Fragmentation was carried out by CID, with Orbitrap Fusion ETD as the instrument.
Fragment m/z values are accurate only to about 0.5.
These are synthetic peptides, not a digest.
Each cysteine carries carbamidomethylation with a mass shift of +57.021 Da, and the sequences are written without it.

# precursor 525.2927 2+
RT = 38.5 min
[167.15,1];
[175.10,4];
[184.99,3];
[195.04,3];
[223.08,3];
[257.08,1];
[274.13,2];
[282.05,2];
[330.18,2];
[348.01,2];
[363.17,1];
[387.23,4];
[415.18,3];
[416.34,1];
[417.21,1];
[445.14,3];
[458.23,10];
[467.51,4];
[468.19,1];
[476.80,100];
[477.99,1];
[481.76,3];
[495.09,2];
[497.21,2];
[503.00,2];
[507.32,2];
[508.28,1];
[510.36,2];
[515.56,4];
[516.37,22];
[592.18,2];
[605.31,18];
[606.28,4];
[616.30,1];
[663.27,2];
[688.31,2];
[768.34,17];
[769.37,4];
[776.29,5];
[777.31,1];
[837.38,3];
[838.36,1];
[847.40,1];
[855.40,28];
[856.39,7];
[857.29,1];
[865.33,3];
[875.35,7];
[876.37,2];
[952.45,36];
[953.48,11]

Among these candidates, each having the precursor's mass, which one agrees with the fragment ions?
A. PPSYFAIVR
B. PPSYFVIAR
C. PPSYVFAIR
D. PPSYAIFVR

A (PPSYFAIVR). Tally of matched b and y ions: 16 for A, 12 for B, 10 for C and 13 for D.

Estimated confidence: 0.99
Marked peaks: 175.10 y1 | 274.13 y2 | 387.23 y3 | 458.23 y4 | 605.31 y5 | 768.34 y6 | 855.40 y7 | 952.45 y8 | 476.80 y8(2+) | 195.04 b2 | 282.05 b3 | 445.14 b4 | 592.18 b5 | 663.27 b6 | 776.29 b7 | 875.35 b8 | 837.38 y7-H2O | 516.37 prec-H2O(2+) | 606.28 y5+i | 769.37 y6+i | 777.31 b7+i | 856.39 y7+i | 876.37 b8+i | 953.48 y8+i